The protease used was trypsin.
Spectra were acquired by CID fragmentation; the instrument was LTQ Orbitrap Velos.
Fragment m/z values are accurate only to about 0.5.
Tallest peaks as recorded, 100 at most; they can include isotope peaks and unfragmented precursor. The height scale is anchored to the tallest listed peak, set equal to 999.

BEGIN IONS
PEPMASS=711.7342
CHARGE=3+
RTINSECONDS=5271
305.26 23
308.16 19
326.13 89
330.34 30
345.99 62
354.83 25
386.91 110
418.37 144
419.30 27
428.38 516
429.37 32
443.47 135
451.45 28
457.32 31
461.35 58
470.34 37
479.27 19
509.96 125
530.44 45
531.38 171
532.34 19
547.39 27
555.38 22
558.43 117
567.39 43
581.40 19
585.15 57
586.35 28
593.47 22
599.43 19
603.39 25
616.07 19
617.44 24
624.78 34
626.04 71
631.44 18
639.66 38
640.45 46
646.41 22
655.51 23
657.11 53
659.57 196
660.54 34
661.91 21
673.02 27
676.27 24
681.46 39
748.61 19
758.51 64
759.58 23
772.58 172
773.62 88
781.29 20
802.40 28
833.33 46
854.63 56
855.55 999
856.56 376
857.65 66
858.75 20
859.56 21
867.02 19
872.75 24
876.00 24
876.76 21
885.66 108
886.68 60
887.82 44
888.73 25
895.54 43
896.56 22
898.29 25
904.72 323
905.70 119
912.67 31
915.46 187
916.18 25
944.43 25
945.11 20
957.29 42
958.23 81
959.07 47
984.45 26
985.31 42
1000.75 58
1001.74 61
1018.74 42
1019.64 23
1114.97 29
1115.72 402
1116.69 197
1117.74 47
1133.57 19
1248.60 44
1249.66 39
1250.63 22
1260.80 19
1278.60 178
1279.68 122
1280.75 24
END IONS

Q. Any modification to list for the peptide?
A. Yes, report an iTRAQ 8-plex tag on the N-terminus, an iTRAQ 8-plex tag on K10 and carbamidomethylation on C11.

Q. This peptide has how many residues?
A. It contains 12 residues.

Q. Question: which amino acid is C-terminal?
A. Phenylalanine (F)

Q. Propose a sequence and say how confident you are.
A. (+304.21)-IIQLLDDYPK(+304.21)C(+57.02)F 99%

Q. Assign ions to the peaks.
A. 326.13 is y2+, 386.91 is b4++, 418.37 is b1+, 419.30 is b1+ isotope, 428.38 is y4++, 443.47 is b5++, 509.96 is y5++, 531.38 is b2+, 532.34 is b2+ isotope, 558.43 is b7++ or y6-H2O++, 567.39 is y6++, 659.57 is b3+, 660.54 is b3+ isotope, 681.46 is y8++, 758.51 is y3+, 759.58 is y3+ isotope, 772.58 is b4+, 773.62 is b4+ isotope, 855.55 is y4+, 856.56 is y4+ isotope, 885.66 is b5+, 886.68 is b5+ isotope, 904.72 is b10++, 1000.75 is b6+, 1115.72 is b7+, 1116.69 is b7+ isotope, 1133.57 is y6+, 1248.60 is y7+, 1249.66 is y7+ isotope